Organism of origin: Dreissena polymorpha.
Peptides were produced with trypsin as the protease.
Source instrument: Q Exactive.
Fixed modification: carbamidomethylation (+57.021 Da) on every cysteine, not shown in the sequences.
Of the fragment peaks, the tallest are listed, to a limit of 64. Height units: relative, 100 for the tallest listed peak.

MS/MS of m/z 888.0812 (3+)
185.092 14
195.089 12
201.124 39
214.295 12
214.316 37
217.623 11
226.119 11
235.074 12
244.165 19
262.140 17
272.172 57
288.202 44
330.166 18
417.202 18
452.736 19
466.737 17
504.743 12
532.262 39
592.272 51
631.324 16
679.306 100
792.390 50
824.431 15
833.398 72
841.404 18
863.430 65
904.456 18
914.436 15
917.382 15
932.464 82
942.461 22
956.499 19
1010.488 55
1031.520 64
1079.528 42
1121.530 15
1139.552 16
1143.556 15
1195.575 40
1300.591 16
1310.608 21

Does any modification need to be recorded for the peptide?
Yes. The peptide carries the following: oxidation on M11.

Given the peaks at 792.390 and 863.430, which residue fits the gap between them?
The interval measures 71.040 and matches alanine (A), residue mass 71.037.

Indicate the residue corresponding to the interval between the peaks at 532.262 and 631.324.
Gap of 99.062 observed, consistent with residue mass 99.068 for valine (V).

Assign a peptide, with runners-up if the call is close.
GHSHIVSDVVM[Oxidation]SSDGQFALSGSWDK, probability 0.99

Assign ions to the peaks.
b2+ at 195.089, int(LS) at 201.124, int(M[Oxidation]S) at 235.074, y2+ at 262.140, b8++ at 417.202, b9++ at 466.737, b5+ at 532.262, y5+ at 592.272, b6+ at 631.324, y6+ at 679.306, y7+ at 792.390, b8+ at 833.398, y8+ at 863.430, b9-H2O+ at 914.436, b9+ at 932.464, y9+ at 1010.488, b10+ at 1031.520, y10-NH3+ at 1121.530, y11+ at 1195.575, y12+ at 1310.608

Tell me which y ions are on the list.
y2, y5, y6, y7, y8, y9, y11 and y12.

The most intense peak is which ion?
m/z 679.306 corresponds to y6+, i.e. the last 6 residues (SGSWDK), charge 1+.

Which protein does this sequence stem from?
Small ribosomal subunit protein RACK1 (DPMN_025472, A0A9D4LPD0), residues 57 to 81.

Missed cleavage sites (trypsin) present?
The peptide contains none.